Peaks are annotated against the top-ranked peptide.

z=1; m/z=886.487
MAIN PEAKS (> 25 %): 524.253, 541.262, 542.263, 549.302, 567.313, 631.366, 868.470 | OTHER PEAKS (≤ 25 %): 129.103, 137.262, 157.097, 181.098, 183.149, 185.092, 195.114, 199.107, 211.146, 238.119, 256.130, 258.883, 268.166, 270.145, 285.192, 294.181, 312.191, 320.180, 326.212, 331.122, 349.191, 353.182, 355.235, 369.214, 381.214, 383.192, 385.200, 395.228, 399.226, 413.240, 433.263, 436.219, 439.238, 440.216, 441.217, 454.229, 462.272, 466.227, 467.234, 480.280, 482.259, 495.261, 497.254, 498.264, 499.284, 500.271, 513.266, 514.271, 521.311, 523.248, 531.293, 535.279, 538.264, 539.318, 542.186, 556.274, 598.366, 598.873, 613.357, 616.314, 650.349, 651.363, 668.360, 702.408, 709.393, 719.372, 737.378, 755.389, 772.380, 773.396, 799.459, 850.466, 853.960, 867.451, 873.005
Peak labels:
| m/z | ion |
|---|---|
| 320.180 | y3+ +TSL |
| 433.263 | y4+ +I |
| 631.366 | y6+ +PT |
| 702.408 | y7+ +A |
| 799.459 | y8+ +P |
| 185.092 | b2+ +SP |
| 256.130 | b3+ +A |
| 353.182 | b4+ +P |
| 454.229 | b5+ +T |
| 567.313 | b6+ +I |
| 668.360 | b7+ +T |
| 755.389 | b8+ +S |
| 613.357 | y6-H2O+ |
| 436.219 | b5-H2O+ |
| 549.302 | b6-H2O+ |
| 650.349 | b7-H2O+ |
| 737.378 | b8-H2O+ |
| 157.097 | a2+ |
| 539.318 | a6+ |
| 868.470 | precursor-H2O+ |
| 181.098 | int(PT-H2O) |
| 199.107 | int(PT) |
| 270.145 | int(APT) |
| 294.181 | int(PTI-H2O) |
| 312.191 | int(PTI) |
| 413.240 | int(PTIT) |
| 480.280 | int(PAPTI) |
| 500.271 | int(PTITS) |
Assignment: SPAPTITSL (prob. 99%)
Modifications: none | Theoretical neutral mass: 885.4807 Da | Matched intensity: 51% | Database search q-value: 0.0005 | Species: Homo sapiens | Order taken from the database: none

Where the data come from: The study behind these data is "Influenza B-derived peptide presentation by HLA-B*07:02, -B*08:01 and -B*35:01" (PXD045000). The biological source of the sample is Homo sapiens. Undigested sample; no protease applied. The instrument used was Q Exactive.